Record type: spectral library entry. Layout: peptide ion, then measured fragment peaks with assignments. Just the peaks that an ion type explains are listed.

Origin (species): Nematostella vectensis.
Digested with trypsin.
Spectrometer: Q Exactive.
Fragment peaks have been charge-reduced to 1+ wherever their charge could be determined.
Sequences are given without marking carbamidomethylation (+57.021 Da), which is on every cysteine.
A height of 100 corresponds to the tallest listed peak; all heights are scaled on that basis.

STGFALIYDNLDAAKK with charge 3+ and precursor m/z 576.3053
120.081:100 [imm F]
129.102:96 [y_1-18]
130.086:15 [y_1-17]
136.076:68 [imm Y]
143.082:28 [int. AA]
147.113:26 [y_1]
157.134:8 [int. AL-28]
161.092:36 [a_2]
171.076:18 [b_2-18]
177.102:21 [int. GF-28]
185.129:17 [int. AL]
189.087:30 [b_2]
199.180:21 [int. LI-28]
205.097:27 [int. GF]
219.112:5 [int. FA]
227.176:7 [int. LI]
228.097:17 [b_3-18]
275.208:8 [y_2]
276.134:55 [int. GFA]
346.244:5 [y_3]
389.217:23 [int. GFAL]
417.282:17 [y_4]
519.270:14 [y_9(2+)]
532.304:16 [y_5]
632.352:10 [y_11(2+)]
759.438:13 [y_7]
874.463:43 [y_8]
1037.524:93 [y_9]
1150.605:33 [y_10]
1334.731:12 [y_12]
Chance of being right: 99%